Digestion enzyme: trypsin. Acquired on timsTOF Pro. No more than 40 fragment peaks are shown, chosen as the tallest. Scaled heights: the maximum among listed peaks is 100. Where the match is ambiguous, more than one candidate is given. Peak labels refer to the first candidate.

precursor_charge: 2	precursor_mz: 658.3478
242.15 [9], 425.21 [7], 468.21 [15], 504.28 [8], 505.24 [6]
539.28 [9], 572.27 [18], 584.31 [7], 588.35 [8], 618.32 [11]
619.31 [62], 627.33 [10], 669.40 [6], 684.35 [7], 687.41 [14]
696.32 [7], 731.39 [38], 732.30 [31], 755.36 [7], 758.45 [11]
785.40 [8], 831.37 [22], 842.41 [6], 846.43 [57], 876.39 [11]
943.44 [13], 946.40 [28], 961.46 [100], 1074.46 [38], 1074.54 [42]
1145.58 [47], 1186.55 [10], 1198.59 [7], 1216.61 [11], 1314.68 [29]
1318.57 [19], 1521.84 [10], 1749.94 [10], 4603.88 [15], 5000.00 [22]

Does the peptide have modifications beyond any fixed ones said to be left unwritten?
No.

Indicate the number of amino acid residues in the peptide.
Peptide length = 12 residues.

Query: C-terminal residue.
Arginine, written R.

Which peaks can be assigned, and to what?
{"504.28": "y4", "619.31": "y5 +D", "846.43": "y7 +NI", "961.46": "y8 +D", "1074.54": "y9 +L", "1145.58": "y10 +A", "1216.61": "y11 +A", "242.15": "b3 +VAA", "584.31": "b6 +LDN", "943.44": "y8-H2O"}

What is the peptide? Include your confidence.
VAALDNIDELSR, probability 99%
Another precursor seems to contribute: ELGADVC(+57.02)FDYK (2+, m/z 658.80): y4 572.27, y5 732.30, y6 831.37, y7 946.40, y9 1074.46